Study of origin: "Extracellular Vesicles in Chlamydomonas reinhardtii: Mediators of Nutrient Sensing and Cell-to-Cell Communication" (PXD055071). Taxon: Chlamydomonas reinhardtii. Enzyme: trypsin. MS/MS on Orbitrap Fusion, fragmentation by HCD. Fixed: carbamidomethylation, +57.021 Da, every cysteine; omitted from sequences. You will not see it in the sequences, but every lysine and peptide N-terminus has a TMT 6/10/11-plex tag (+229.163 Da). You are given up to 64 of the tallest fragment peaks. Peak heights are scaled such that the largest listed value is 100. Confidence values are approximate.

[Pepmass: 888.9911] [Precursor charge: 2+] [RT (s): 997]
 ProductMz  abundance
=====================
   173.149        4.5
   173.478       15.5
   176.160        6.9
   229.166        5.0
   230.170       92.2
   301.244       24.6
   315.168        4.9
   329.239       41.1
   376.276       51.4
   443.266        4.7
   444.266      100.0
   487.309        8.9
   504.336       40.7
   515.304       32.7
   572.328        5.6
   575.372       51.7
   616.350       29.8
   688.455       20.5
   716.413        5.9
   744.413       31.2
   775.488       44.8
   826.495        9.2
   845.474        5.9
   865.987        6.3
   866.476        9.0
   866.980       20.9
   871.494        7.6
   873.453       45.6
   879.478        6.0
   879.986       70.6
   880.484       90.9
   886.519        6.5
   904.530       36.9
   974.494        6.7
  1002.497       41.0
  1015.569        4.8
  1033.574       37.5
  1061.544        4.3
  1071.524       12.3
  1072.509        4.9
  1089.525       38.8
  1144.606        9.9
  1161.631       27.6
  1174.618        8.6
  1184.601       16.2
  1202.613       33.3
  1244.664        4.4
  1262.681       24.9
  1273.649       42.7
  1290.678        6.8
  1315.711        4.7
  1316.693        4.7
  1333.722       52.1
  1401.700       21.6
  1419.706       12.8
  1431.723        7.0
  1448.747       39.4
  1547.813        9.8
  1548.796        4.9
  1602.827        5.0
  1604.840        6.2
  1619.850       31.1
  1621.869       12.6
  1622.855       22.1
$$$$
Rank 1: VDATQEESLAQK
Conf.: confident, 99%
Lower-ranked matches: none close
Mods: only the fixed ones; Formula: C70[13C]8H131N17[15N]2O27; Calculated monoisotopic mass: 1775.9671 Da; Error: +0.3 ppm; Explained intensity: 84%; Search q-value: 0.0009; From protein: Protein disulfide-isomerase (PDI, O48949); Organism: Chlamydomonas reinhardtii; Precursor neutral mass: 1775.968 Da
Peak identities:
| m/z | ion |
|---|---|
| 376.276 | y1 |
| 504.336 | y2 |
| 575.372 | y3 |
| 688.455 | y4 |
| 775.488 | y5 |
| 904.530 | y6 |
| 1033.574 | y7 |
| 1161.631 | y8 |
| 1262.681 | y9 |
| 1333.722 | y10 |
| 1448.747 | y11 |
| 329.239 | b1 |
| 444.266 | b2 |
| 515.304 | b3 |
| 616.350 | b4 |
| 744.413 | b5 |
| 873.453 | b6 |
| 1002.497 | b7 |
| 1089.525 | b8 |
| 1202.613 | b9 |
| 1273.649 | b10 |
| 1401.700 | b11 |
| 886.519 | y6-H2O |
| 1015.569 | y7-H2O |
| 1144.606 | y8-NH3 |
| 1244.664 | y9-H2O |
| 1315.711 | y10-H2O |
| 1316.693 | y10-NH3 |
| 1431.723 | y11-NH3 |
| 1071.524 | b8-H2O |
| 1072.509 | b8-NH3 |
| 1184.601 | b9-H2O |
| 301.244 | a1 |
| 487.309 | a3 |
| 716.413 | a5 |
| 1174.618 | a9 |
| 879.986 | precursor-H2O²⁺ |
| 880.484 | precursor-NH3²⁺ |
| 230.170 | intact tag |